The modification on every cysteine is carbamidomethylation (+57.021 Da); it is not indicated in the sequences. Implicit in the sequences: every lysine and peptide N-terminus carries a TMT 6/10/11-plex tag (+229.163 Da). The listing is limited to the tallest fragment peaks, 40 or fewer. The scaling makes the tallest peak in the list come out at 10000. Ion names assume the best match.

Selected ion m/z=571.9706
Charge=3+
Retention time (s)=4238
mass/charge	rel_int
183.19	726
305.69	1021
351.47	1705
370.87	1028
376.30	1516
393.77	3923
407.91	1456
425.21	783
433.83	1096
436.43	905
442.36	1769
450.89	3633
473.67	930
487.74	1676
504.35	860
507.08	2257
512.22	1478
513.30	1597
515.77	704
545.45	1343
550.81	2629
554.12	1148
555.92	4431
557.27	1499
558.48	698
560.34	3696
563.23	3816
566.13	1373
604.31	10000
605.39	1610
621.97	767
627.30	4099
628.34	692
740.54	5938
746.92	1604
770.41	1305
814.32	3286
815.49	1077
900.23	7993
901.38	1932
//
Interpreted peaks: 425.21: y3, 512.22: y4, 627.30: y5, 740.54: y6, 370.87: y6^2, 900.23: y7, 450.89: y7^2, 507.08: y8^2, 555.92: y9^2, 604.31: b3, 814.32: b5, 487.74: b6^2, 770.41: b11^2, 566.13: parent-H2O^3, 605.39: b3 M+1, 628.34: y5 M+1, 815.49: b5 M+1, 901.38: y7 M+1
Top candidate: ITCPICIDSHIR
Est. probability: 0.99
Modifications: only the fixed ones | Formula: C70[13C]4H125N20[15N]O21S2 | Calculated mass: 1712.8905 Da | Bond coverage: 8 of 11 | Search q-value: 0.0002 | Organism: Homo sapiens | Precursor neutral mass: 1712.890 Da | Residues whose order the peaks leave open: I1-C3, H10-I11

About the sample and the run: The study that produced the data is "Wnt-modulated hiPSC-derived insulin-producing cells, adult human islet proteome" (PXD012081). This sample is of Homo sapiens origin. Recorded for this sample: run type: fraction series; material: hiPSC-derived pancreatic endocrine cells and adult pancreatic islets (mixed in TMT pool); extract: basic pH reversed-phase peptide fraction. Digest: trypsin. Instrument = Orbitrap Fusion; fragmentation = CID. Expect fragment mass errors of up to 0.5 m/z.